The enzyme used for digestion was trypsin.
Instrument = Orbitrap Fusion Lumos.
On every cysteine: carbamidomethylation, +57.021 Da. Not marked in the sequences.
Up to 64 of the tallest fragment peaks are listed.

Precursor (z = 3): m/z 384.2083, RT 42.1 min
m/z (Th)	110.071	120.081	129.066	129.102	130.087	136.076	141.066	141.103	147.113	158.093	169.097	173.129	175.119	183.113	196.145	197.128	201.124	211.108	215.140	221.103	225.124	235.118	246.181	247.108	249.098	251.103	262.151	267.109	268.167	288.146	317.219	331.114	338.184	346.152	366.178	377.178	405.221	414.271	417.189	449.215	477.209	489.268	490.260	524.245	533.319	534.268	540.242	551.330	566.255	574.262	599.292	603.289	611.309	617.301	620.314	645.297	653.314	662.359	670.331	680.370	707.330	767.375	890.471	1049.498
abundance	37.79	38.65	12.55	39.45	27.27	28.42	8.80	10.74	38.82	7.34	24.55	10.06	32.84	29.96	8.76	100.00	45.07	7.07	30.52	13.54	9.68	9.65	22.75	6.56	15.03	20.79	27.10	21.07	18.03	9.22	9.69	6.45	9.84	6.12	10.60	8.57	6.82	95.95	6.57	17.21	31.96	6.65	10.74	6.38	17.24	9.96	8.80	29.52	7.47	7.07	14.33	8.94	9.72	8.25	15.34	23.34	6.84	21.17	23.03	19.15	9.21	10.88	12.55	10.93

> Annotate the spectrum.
[(147.113, "y1 +K"), (246.181, "y2 +V"), (317.219, "y3 +A"), (414.271, "y4 +P"), (551.330, "y5 +H"), (680.370, "y6 +E"), (129.102, "y1-H2O"), (130.087, "y1-NH3"), (662.359, "y6-H2O"), (890.471, "y8-H2O"), (225.124, "b2-H2O"), (215.140, "a2"), (268.167, "internal-PAV"), (366.178, "internal-VEH"), (110.071, "H immonium")]

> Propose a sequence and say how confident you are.
ELEVEHPAVK [0.99]